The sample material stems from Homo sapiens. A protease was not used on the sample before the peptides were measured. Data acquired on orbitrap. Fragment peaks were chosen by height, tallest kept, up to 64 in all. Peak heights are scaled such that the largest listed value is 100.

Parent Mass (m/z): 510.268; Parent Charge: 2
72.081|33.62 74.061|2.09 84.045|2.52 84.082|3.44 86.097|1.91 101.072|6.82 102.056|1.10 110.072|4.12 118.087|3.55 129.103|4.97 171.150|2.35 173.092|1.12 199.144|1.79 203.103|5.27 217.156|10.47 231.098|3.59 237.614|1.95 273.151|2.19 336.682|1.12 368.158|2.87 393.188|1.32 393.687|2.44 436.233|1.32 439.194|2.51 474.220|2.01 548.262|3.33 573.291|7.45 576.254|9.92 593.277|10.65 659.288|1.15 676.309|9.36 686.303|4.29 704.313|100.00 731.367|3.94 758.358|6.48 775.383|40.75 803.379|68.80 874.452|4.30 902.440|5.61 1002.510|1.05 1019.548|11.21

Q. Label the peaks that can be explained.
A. 72.081 immonium V, 74.061 a1, 84.045 immonium E-H2O, 101.072 immonium Q, 102.056 immonium E, 110.072 immonium H, 118.087 y1, 199.144 y2-H2O, 203.103 a2, 217.156 y2, 231.098 b2, 368.158 b3, 393.188 b7-H2O 2+, 436.233 int AHQV, 439.194 b4, 474.220 int HAHQ, 548.262 a5, 576.254 b5, 686.303 b6-H2O, 704.313 b6, 775.383 a7, 803.379 b7

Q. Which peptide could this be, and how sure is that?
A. TEHAHQVVV (prob. 0.99)

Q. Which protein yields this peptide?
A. WD repeat-containing protein 1 (WDR1, O75083), residues 55 to 63.

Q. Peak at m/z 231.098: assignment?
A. m/z 231.098: b2, the first 2 residues (TE), charge 1+.